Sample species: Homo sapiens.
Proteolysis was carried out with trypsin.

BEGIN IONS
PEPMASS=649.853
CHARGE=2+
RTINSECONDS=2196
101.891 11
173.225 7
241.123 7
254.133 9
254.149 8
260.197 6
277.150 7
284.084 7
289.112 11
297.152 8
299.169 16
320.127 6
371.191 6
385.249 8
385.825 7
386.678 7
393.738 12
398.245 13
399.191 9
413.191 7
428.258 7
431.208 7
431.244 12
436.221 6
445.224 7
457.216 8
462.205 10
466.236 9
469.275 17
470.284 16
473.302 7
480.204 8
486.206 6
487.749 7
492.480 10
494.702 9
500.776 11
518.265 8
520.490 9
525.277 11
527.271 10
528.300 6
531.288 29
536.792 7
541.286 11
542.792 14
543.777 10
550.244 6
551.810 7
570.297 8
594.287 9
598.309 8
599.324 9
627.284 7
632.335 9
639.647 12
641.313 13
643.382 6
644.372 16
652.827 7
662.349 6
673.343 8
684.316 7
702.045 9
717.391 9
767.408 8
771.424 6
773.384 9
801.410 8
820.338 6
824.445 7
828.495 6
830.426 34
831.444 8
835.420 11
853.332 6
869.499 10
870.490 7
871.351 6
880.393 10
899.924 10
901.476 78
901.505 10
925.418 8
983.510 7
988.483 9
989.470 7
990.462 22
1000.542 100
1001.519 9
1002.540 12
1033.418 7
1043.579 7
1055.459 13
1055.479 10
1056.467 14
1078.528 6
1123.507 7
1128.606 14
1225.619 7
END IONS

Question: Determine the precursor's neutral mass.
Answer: Mass (neutral) 1297.691 Da, computed as (m/z − 1.00728) × 2.

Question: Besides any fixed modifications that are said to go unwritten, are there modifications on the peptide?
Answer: Yes, it is modified: carbamidomethylation on the N-terminus.

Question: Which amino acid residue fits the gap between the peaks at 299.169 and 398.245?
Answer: The step is 99.076; valine (V) has residue mass 99.068 and matches it.

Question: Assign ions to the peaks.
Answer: 299.169 = b2, 371.191 = int. AGEI, 398.245 = b3, 469.275 = b4, 500.776 = y10^2, 531.288 = y5, 644.372 = y6, 830.426 = y8, 901.476 = y9, 983.510 = y10-NH3, 1000.542 = y10, 1128.606 = y11

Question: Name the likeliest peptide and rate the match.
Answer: [Carbamidomethyl]-LQVAGEITTGPR - 0.90

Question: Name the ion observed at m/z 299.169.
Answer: m/z 299.169 = b2; the first 2 residues (LQ), charge 1+.

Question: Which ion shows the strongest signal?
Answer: m/z: 1000.542 | Ion: y10 | Description: the last 10 residues (VAGEITTGPR), charge 1+

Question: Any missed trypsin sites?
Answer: No site was missed.